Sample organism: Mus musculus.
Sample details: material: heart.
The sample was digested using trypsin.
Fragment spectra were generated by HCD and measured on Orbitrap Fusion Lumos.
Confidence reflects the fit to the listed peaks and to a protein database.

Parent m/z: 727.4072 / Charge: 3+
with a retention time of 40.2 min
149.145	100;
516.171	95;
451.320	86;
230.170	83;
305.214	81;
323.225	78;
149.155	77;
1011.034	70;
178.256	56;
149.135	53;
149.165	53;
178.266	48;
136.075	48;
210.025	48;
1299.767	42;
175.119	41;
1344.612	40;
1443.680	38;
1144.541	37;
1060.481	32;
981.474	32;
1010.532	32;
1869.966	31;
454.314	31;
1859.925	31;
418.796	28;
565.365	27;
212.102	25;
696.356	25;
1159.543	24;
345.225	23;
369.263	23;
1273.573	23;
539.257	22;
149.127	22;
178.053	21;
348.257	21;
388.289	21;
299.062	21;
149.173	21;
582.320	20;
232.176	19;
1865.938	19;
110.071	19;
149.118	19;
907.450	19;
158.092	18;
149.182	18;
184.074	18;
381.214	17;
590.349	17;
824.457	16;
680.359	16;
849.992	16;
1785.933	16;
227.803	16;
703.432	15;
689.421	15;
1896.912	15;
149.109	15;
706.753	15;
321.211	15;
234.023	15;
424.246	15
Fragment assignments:
136.075 → imm. Y
158.092 → y1-NH3
175.119 → y1
305.214 → intact tag
369.263 → b1^2+
418.796 → b2^2+
454.314 → b3^2+
539.257 → y5
849.992 → b11^2+
981.474 → y10
1144.541 → y11
1273.573 → y12
1344.612 → y13
1443.680 → y14
What it could be: {"[TMTpro]-K[TMTpro]VAEYGGNTLGYGSR": "very high, 99%"}
PTMs: a TMTpro tag on the N-terminus and a TMTpro tag on K1 | Chemical formula: C84[13C]14H156N22[15N]4O29 | Theoretical neutral mass: 2179.1883 Da | Explained intensity: 23% | Backbone bonds with an ion: 8 of 14 | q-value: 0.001 | Source protein: HECT domain E3 ubiquitin protein ligase 4 (Hectd4, E9Q2E4) | Location: 1123-1137 | Species: Mus musculus | Precursor neutral mass: 2179.200 Da